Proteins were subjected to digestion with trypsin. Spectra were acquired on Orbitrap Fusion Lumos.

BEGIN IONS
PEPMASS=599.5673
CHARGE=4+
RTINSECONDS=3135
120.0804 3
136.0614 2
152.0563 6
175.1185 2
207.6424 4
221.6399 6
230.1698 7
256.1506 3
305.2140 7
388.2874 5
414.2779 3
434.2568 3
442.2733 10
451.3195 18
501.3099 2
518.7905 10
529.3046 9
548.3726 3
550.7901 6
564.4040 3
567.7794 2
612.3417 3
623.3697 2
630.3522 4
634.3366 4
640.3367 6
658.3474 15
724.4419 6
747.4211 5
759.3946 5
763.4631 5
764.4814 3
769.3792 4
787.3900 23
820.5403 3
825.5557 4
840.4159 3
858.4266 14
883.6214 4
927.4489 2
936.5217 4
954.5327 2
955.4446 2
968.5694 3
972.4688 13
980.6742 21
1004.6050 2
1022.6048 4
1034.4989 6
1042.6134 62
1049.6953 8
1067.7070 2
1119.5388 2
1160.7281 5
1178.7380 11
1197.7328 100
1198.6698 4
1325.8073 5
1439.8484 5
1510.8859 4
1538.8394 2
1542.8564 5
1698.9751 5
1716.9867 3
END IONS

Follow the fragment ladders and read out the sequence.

At charge 4+, a precursor m/z of 599.5673 gives a neutral mass of 2394.240 Da.

y ladder as read from the C-terminus, with water plus a proton (19.018) as the base:
y1 451.3195: +432.3017 = K(+304.21)
y2 883.6214: +432.3019 = K(+304.21)
y3 980.6742: +97.0528 = P
From the final y ion to the whole peptide (MH+): 1414.57 = a gap, not read here

Starting from a proton (1.007), the b series reads from the N-terminus:
b1 442.2733: +441.2660 = H with the terminal +304.21
b2 529.3046: +87.0313 = S
b3 658.3474: +129.0428 = E
b4 787.3900: +129.0426 = E
b5 858.4266: +71.0366 = A
b6 972.4688: +114.0422 = N
b7 1119.5388: +147.0700 = F

Given the precursor mass, the b ion at 1119.5388 and the y ion at 980.6742 break bonds that are 296.04 apart: a gap, not read here

Combined: (tmtpro)-HSEEANF[296.04 Da]PK(tmtpro)K(tmtpro). These steps give only the mass of each gap.

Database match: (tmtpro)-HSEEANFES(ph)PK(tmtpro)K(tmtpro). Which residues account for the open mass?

296.04 = ES(ph) (calculated 296.041)
Whole peptide: calculated 2394.240 Da, measured 2394.240.

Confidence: 99%
What each peak is: imm(F) = 120.0804; b1(2+) = 221.6399; b2-H2O(2+) = 256.1506; cleaved tag = 305.2140; a1 = 414.2779; b1 = 442.2733; y1 = 451.3195; a2 = 501.3099; b2 = 529.3046; a3 = 630.3522; b3-H2O = 640.3367; b3 = 658.3474; a4 = 759.3946; b4-H2O = 769.3792; b4 = 787.3900; b5-H2O = 840.4159; b5 = 858.4266; y2 = 883.6214; b6-NH3 = 955.4446; b6 = 972.4688; y3 = 980.6742; y4-H3PO4 = 1049.6953; b7 = 1119.5388; y5-H3PO4 = 1178.7380; y6-H3PO4 = 1325.8073; y7-H3PO4 = 1439.8484; y8-H3PO4 = 1510.8859